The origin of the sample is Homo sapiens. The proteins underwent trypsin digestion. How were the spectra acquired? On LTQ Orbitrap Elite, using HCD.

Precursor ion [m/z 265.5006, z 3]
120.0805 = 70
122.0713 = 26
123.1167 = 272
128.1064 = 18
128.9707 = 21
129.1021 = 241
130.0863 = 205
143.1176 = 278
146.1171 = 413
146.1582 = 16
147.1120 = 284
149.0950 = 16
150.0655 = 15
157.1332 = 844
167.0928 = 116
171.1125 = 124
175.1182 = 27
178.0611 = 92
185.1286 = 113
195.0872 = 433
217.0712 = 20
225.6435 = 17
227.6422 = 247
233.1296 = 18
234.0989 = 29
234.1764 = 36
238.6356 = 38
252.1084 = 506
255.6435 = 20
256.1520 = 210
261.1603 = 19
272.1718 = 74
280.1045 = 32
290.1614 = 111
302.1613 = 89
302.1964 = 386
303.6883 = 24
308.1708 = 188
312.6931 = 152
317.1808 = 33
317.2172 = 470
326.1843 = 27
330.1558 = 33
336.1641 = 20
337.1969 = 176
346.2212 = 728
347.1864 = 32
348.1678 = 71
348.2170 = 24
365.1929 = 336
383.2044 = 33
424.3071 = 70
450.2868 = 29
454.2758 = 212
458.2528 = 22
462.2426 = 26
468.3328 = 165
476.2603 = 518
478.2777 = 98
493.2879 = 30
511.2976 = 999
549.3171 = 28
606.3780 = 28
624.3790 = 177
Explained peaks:
147.1120 → y1 +K
317.2172 → y3 +GL
454.2758 → y4 +H
227.6422 → y4^2
511.2976 → y5 +G
256.1520 → y5^2
624.3790 → y6 +L
312.6931 → y6^2
348.2170 → y7^2 +A
171.1125 → b2 +VA
478.2777 → b5 +LGH
129.1021 → y1-18
130.0863 → y1-17
143.1176 → a2
252.1084 → int GHG
308.1708 → int LGH
365.1929 → int LGHG
Call: VALGHGLK (prob. 99%)
Calculated mass: 793.4810 Da; Explained intensity: 46%; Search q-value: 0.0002; Source protein: FACT complex subunit SSRP1 (SSRP1, Q08945); Measured neutral mass: 793.480 Da